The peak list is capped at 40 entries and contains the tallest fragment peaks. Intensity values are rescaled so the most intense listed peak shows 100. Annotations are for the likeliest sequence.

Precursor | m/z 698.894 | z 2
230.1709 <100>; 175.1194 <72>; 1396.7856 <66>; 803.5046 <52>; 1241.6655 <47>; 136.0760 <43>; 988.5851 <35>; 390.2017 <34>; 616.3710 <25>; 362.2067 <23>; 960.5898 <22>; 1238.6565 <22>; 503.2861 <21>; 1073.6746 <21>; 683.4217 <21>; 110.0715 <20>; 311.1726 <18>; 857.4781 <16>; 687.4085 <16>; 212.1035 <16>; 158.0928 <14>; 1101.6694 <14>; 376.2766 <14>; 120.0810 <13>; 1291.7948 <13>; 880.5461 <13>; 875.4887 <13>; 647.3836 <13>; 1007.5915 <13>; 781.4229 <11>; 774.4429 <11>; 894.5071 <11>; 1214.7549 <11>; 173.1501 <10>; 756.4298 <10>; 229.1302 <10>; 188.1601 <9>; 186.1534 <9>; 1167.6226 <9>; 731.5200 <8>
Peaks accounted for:
| m/z | ion |
|---|---|
| 175.1194 | y1 |
| 781.4229 | y7 |
| 894.5071 | y8 |
| 1007.5915 | y9 |
| 390.2017 | b1 |
| 503.2861 | b2 |
| 616.3710 | b3 |
| 687.4085 | b4 |
| 774.4429 | b5 |
| 875.4887 | b6 |
| 158.0928 | y1-NH3 |
| 229.1302 | y2-NH3 |
| 756.4298 | b5-H2O |
| 857.4781 | b6-H2O |
| 362.2067 | a1 |
| 1396.7856 | precursor |
| 136.0760 | Imm-Y |
| 230.1709 | tag ion |
Ranking:
  (tmt)-C(cam)LLASTYLAR | very strong
Formula: C59[13C]4H106N15[15N]O17S | Intensity explained: 55% | Bonds covered: 7 of 9 | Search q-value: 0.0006 | From protein: Ubiquitin carboxyl-terminal hydrolase 24 (USP24, Q9UPU5) | Protein positions: 153-162 | Observed mass: 1395.773 Da | Order not fixed by the main ion series: Y7-A9

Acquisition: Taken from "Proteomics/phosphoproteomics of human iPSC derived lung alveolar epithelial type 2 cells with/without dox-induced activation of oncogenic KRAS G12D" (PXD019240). The sample is from Homo sapiens. Protease used: trypsin. Mass spectrometer: Q Exactive HF-X. Fragment peaks have been charge-reduced to 1+ wherever their charge could be determined.